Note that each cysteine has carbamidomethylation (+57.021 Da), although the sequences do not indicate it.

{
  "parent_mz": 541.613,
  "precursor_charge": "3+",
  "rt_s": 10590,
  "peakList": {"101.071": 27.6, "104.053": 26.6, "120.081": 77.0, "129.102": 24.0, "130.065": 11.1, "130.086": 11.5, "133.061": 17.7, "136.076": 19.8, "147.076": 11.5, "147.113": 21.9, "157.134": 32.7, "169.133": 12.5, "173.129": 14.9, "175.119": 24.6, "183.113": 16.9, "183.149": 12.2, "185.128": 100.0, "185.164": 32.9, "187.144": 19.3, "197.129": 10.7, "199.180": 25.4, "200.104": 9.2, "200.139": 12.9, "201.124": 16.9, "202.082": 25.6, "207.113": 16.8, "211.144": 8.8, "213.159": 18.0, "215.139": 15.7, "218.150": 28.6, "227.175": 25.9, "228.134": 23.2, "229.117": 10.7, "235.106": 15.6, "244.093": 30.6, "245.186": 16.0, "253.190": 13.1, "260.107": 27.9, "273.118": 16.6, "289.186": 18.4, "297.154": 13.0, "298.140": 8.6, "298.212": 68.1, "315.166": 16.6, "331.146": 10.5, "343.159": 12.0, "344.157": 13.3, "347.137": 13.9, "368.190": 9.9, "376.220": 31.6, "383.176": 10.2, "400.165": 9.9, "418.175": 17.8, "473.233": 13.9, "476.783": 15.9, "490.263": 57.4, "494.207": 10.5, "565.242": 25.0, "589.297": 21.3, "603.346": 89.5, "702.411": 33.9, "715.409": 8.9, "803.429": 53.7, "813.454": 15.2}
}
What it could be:
1. FSMQAIDQVINSAAK: 0.99
Monoisotopic mass: 1621.8134 Da; Share of listed intensity explained: 46%; Cleavages seen: 10 of 14; From protein: Pyruvate dehydrogenase E1 component subunit beta, mitochondrial (PDHB, P11177); Species: Homo sapiens
Assigned peaks: 603.346 (y6), 120.081 (imm. F), 490.263 (y5), 702.411 (y7), 376.220 (y4), 218.150 (y2), 101.071 (imm. Q), 104.053 (imm. M), 565.242 (b5), 129.102 (y1-H2O), 147.113 (y1), 289.186 (y3), 418.175 (SMQA internal), 201.124 (y2-NH3), 207.113 (a2), 273.118 (NSA internal), 315.166 (INS internal), 235.106 (b2), 813.454 (y8-NH3), 473.233 (y5-NH3), 347.137 (SMQ internal), 344.157 (NSAA internal), 297.154 (INS-H2O internal), 200.139 (y2-H2O), 343.159 (DQV internal), 130.086 (y1-NH3), 331.146 (MQA internal), 494.207 (b4)

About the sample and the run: Sample: Homo sapiens. Experimental condition: material: breast tumour tissue (FFPE) spiked with super-SILAC mix. These are HCD spectra.